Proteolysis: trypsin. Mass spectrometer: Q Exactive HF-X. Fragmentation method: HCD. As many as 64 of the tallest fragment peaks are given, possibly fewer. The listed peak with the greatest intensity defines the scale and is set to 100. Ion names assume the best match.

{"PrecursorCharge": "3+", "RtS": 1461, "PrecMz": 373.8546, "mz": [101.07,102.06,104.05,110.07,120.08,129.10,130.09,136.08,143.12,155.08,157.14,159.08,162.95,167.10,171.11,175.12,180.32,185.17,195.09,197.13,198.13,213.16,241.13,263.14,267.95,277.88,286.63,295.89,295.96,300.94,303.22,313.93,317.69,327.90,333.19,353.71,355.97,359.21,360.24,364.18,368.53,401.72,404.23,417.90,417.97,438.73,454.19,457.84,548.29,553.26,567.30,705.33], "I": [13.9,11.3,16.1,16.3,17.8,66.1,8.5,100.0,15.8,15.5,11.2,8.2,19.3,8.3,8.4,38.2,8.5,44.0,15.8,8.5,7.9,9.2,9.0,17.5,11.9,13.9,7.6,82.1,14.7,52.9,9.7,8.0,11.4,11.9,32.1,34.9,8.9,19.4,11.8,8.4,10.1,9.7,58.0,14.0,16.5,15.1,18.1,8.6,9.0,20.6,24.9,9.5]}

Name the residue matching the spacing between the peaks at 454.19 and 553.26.
The two peaks differ by 99.07; this matches valine (V), residue mass 99.07.

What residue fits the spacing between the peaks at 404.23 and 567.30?
They sit 163.07 apart, and that matches tyrosine (Y) (residue mass 163.06).

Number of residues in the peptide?
It contains 10 residues.

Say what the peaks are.
mz,ion
175.12,y1 +R
333.19,y3 +GT
167.10,y3 2+
404.23,y4 +A
567.30,y5 +Y
454.19,b4
553.26,b5 +V
101.07,immonium Q
104.05,immonium M
110.07,immonium H
136.08,immonium Y

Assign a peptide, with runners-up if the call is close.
{"MGHQVYAGTR": "95%"}

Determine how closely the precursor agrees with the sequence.
Computed m/z 373.8503, giving +11.5 ppm error.

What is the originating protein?
NAD(P)H-binding protein (RAK27_14180, A0AAW9K5F4, Carnobacterium maltaromaticum), residues 23 to 32.